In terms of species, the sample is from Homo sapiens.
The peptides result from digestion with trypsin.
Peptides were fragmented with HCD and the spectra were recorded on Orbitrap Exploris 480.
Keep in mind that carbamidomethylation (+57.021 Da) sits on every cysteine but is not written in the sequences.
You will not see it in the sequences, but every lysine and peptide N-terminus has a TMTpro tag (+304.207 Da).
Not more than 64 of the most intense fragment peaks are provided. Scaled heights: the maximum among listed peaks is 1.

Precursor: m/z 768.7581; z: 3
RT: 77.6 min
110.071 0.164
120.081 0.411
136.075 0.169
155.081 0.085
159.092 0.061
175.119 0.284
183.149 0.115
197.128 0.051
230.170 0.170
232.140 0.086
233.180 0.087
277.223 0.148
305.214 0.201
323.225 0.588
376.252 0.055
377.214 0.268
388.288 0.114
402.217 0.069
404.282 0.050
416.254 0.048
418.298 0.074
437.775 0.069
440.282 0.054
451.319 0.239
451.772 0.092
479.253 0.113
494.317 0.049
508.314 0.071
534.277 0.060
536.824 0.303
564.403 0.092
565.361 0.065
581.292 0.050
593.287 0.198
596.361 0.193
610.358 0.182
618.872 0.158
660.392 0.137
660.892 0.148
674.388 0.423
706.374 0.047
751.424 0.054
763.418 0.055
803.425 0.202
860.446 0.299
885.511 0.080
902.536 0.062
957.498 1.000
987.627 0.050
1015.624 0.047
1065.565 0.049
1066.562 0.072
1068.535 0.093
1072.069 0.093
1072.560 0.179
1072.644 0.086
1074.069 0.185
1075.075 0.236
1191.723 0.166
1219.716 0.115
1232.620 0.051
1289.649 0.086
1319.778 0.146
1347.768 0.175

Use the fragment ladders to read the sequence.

Precursor (3+) at m/z 768.7581: neutral mass 2303.252 Da.

y series, reading in from the C-terminus, initial value water plus a proton (19.018):
y1 175.119: +156.101 = R
y3 377.214: +202.095 = a gap consistent with A + M, or T + T
y5 593.287: +216.073 = a gap consistent with D + T, or E + S
y6 706.374: +113.087 = L/I
y7 803.425: +97.051 = P
y8 860.446: +57.021 = G
y9 957.498: +97.052 = P
y11 1232.620: +275.122 = a gap consistent with F + Q
y12 1289.649: +57.029 = G
Step from the final y ion to the whole peptide (MH+): 1014.61 = a gap, not read here

b series | from N-terminus | start H+ (1.007):
b? 902.536: +901.529 = a gap, not read here
b? 1015.624: +113.088 = L/I
b? 1072.644: +57.020 = G
b? 1219.716: +147.072 = F
b? 1347.768: +128.052 = Q

So far the sequence reads <gap 901.529>LGFQPGPL<gap 216.073><gap 202.095>R, with masses in place of the unread parts. L is written for L/I.

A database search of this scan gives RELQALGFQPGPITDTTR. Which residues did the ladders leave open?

[TMTpro]-RELQA weighs 901.531, for the gap of 901.529.
TD weighs 216.075, for the gap of 216.073.
TT weighs 202.095, for the gap of 202.095.
Its calculated mass is 2303.256 Da, and the precursor gives 2303.252.

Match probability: 99%
Ions assigned: 175.119: y_1+ | 377.214: y_3+ | 593.287: y_5+ | 706.374: y_6+ | 803.425: y_7+ | 402.217: y_7++ | 860.446: y_8+ | 957.498: y_9+ | 479.253: y_9++ | 1232.620: y_11+ | 1289.649: y_12+ | 416.254: b_4++ | 902.536: b_5+ | 451.772: b_5++ | 1015.624: b_6+ | 508.314: b_6++ | 1072.644: b_7+ | 536.824: b_7++ | 1219.716: b_8+ | 610.358: b_8++ | 1347.768: b_9+ | 674.388: b_9++ | 751.424: b_11++ | 1068.535: y_10-NH3+ | 534.277: y_10-H2O++ | 885.511: b_5-NH3+ | 987.627: a_6+ | 1191.723: a_8+ | 1319.778: a_9+ | 155.081: int(PG) | 581.292: int(PGPITD) | 120.081: imm. F | 305.214: whole tag